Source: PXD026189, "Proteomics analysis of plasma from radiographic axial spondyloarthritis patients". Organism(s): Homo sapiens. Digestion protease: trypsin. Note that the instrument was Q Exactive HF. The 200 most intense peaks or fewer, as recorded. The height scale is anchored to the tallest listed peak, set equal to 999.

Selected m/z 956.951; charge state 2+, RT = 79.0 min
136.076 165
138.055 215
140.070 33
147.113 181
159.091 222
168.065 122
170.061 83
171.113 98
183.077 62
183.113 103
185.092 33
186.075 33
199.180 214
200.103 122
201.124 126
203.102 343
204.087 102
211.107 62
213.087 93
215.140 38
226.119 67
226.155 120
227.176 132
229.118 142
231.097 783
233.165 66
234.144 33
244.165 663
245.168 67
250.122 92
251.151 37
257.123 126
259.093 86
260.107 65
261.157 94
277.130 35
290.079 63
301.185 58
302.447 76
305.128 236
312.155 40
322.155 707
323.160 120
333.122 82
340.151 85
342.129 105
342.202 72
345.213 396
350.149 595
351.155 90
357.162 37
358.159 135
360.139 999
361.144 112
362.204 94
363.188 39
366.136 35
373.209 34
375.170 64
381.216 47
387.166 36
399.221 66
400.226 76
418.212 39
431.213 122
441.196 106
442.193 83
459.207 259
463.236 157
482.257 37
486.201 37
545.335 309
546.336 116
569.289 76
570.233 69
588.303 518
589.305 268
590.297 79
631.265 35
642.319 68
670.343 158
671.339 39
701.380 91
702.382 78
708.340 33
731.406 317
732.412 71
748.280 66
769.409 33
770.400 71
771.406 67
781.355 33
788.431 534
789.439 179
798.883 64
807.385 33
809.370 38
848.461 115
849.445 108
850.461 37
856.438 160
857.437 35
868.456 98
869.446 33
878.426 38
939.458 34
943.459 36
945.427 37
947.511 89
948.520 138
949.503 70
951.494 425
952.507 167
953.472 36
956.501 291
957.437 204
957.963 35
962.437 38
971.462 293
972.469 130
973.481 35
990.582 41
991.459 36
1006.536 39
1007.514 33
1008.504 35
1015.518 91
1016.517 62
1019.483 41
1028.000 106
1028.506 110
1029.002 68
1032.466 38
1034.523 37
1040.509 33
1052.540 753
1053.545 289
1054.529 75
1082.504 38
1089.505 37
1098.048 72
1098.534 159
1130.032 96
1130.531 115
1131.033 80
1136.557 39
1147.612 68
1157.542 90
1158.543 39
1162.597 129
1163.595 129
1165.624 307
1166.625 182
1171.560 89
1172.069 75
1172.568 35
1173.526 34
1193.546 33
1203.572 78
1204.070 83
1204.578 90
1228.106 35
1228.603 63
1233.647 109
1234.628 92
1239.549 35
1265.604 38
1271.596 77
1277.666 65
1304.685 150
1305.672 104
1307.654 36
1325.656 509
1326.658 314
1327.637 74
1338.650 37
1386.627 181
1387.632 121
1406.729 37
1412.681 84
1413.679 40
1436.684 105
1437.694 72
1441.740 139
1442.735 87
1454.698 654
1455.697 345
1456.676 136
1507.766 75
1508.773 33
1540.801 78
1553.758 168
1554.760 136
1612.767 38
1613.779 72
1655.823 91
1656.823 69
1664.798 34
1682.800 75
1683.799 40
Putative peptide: TEEVEC[Carbamidomethyl]LTYGWSLTPK
Assignment confidence: 0.99
Calculated mass: 1911.8924 Da
Explained intensity: 46%
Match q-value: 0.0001
Protein: Coagulation factor XIII B chain (F13B, P05160)
Location: 192-207
Neutral mass: 1911.887 Da
Ions assigned: 147.113 y1, 244.165 y2, 345.213 y3, 731.406 y6, 788.431 y7, 951.494 y8, 1052.540 y9, 1165.624 y10, 1325.656 y11, 1454.698 y12, 1553.758 y13, 1682.800 y14, 231.097 b2, 360.139 b3, 459.207 b4, 748.280 b6, 226.155 y2-H2O, 1034.523 y9-H2O, 1147.612 y10-H2O, 1307.654 y11-H2O, 1436.684 y12-H2O, 1664.798 y14-H2O, 213.087 b2-H2O, 342.129 b3-H2O, 441.196 b4-H2O, 203.102 a2, 431.213 a4, 183.113 internal-SL-H2O, 201.124 internal-SL, 211.107 internal-EV-H2O, 215.140 internal-LT, 229.118 internal-EV, 259.093 internal-EE, 290.079 internal-EC[Carbamidomethyl], 340.151 internal-EEV-H2O, 357.162 internal-C[Carbamidomethyl]LT-H2O, 358.159 internal-EEV, 375.170 internal-C[Carbamidomethyl]LT, 399.221 internal-SLTP, 136.076 immonium Y, 159.091 immonium W, 245.168 y2+i, 361.144 b3+i, 732.412 y6+i, 789.439 y7+i, 1053.545 y9+i, 1166.625 y10+i, 1326.658 y11+i, 1437.694 y12-H2O+i, 1455.697 y12+i, 1554.760 y13+i, 1683.799 y14+i
Probable second peptide in the scan: WYLFGM[Oxidation]GNEVDVHAAFFHGQALTNK (3+, m/z 956.79): 261.157 y2, 350.149 b2, 362.204 y3, 463.236 b3, 1162.597 y10, 1441.740 y13, 1540.801 y14, 1655.823 y15